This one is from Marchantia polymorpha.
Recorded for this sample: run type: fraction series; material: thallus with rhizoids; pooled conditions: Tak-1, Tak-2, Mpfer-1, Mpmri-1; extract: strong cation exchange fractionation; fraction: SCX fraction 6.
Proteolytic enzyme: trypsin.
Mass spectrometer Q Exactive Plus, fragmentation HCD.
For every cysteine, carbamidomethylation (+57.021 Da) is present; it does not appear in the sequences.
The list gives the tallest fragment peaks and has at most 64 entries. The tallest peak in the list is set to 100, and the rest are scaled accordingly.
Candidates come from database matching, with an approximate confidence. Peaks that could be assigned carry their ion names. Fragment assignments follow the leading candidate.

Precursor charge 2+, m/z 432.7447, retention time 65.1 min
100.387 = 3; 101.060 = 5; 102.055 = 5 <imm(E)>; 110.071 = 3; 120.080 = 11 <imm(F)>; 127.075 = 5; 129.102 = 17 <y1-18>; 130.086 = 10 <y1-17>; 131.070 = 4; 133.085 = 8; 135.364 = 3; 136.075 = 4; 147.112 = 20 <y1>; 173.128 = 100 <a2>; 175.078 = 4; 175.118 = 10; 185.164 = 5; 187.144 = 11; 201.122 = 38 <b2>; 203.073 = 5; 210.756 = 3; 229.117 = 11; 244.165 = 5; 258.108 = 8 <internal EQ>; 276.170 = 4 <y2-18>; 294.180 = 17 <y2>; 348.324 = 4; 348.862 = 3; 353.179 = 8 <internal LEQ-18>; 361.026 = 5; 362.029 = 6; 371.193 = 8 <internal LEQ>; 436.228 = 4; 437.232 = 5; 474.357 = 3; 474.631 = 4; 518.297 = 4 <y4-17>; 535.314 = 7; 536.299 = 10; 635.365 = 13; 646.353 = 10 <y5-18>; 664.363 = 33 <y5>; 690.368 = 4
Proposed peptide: SLEQIFK
Confidence in the match: probable
Modified residues: none; Formula: C40H65N9O12; Calculated monoisotopic mass: 863.4753 Da; Precursor mass error: -0.5 ppm; Intensity explained: 65%; Backbone bonds with an ion: 3 of 6; Protein: Kinesin-like protein (AXG93_4697s1400, A0A176VQ26); Residues: 578-584; Taxon: Marchantia polymorpha; Residues the ladder does not order: S1-L2, E3-I5